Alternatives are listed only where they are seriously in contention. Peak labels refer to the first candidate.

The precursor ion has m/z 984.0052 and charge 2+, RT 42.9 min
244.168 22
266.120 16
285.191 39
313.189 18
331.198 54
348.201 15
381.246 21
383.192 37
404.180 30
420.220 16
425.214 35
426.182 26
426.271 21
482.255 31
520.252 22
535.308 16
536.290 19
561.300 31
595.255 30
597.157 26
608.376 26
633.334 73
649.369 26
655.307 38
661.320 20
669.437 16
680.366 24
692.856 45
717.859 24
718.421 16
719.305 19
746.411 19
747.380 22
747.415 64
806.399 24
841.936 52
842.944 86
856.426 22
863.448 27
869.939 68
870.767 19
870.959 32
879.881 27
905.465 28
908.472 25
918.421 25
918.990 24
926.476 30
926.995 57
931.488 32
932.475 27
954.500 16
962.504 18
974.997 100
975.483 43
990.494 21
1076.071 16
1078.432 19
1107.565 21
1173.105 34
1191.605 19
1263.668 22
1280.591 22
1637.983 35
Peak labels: 244.168 (y2) | 313.189 (y3-18) | 331.198 (y3) | 348.201 (PHI internal) | 383.192 (b4) | 520.252 (b5) | 633.334 (b6) | 718.421 (a7) | 746.411 (b7) | 869.939 (y16(2+)) | 926.476 (y17(2+)) | 974.997 (p-18(2+)) | 975.483 (p-17(2+))
Candidates:
1) DLGPHIIDQAVC[Carbamidomethyl]LFGSPK (very likely, 90%)
Mods: carbamidomethylation on C12; Calculated mass: 1965.9982 Da; Explained intensity: 27%; Neutral mass: 1965.996 Da

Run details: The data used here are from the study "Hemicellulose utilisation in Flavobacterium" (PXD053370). Material from Flavobacterium sp. F52 was analysed. The peptides come from proteins digested with trypsin. Instrument | Orbitrap Fusion.